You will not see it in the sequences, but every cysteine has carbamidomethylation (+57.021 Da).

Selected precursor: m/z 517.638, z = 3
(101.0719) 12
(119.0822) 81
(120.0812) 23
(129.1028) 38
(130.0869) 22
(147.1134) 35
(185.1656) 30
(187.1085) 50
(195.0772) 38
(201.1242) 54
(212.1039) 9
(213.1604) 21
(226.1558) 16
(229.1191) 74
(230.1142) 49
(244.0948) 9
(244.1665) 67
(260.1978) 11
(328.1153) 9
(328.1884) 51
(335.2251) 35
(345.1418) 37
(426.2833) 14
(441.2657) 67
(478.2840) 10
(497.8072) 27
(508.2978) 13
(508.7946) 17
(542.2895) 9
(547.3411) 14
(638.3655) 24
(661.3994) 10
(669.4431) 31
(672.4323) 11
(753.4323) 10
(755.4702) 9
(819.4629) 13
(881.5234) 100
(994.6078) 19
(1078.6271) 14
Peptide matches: {"TQDIVLPDGRVIPK": 0.99}
Modified residues: none
Calculated mass: 1549.8828 Da
Bonds covered: 8 of 13
Residues whose order the peaks leave open: T1-Q2, P7-D8, G9-I12
Peak assignments: 147.11 y1, 244.17 y2, 669.44 y6, 335.23 y6²⁺, 881.52 y8, 441.27 y8²⁺, 994.61 y9, 497.81 y9²⁺, 547.34 y10²⁺, 661.40 y12²⁺, 230.11 b2, 345.14 b3, 129.10 y1-H2O, 130.09 y1-NH3, 226.16 y2-H2O, 212.10 b2-H2O, 328.12 b3-NH3, 185.17 internal-IV-CO, 201.12 internal-DI-CO, 213.16 internal-IV, 229.12 internal-DI, 244.09 internal-QD, 328.19 internal-DIV, 426.28 internal-GRVI, 638.37 internal-PDGRVI, 101.07 imm(Q)

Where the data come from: organism=Homo sapiens. Fragmentation mode: HCD.